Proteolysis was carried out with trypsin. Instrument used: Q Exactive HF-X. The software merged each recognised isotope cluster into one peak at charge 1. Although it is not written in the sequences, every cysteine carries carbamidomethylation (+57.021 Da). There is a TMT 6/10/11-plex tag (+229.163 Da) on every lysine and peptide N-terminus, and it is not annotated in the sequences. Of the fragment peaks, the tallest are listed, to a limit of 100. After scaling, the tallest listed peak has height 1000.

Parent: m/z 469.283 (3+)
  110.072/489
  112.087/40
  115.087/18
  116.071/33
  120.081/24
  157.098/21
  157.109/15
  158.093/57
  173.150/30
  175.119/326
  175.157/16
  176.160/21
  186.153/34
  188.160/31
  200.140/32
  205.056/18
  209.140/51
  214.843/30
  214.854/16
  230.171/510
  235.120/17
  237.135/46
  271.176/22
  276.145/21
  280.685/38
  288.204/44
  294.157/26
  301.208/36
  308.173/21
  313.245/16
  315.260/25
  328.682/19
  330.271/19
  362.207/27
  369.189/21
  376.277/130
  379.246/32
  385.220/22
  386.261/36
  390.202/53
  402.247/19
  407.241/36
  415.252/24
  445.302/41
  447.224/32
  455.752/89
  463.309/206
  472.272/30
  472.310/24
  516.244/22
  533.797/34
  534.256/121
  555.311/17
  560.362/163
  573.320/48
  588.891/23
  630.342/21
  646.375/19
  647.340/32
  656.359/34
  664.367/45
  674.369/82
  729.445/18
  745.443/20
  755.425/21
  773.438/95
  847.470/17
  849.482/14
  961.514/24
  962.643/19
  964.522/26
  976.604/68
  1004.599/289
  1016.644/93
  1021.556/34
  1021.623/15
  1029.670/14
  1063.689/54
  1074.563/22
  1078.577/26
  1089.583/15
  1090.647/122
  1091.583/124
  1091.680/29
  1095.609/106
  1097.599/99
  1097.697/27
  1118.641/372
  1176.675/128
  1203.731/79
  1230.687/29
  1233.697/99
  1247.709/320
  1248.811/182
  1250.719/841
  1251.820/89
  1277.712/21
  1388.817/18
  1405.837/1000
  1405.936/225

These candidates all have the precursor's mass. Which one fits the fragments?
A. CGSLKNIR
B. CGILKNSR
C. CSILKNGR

Best fit: A

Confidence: 0.99
Fragment ions: 112.087 [R-NH3 immonium], 157.109 [y(1)-H2O], 158.093 [y(1)-NH3], 175.119 [y(1)], 230.171 [cleaved tag], 271.176 [y(2)-NH3], 288.204 [y(2)], 362.207 [a(1)], 385.220 [y(3)-NH3], 390.202 [b(1)], 402.247 [y(3)], 447.224 [b(2)], 516.244 [b(3)-H2O], 534.256 [b(3)], 647.340 [b(4)], 976.604 [a(5)], 1004.599 [b(5)], 1016.644 [y(7)], 1090.647 [a(6)], 1118.641 [b(6)], 1405.837 [parent]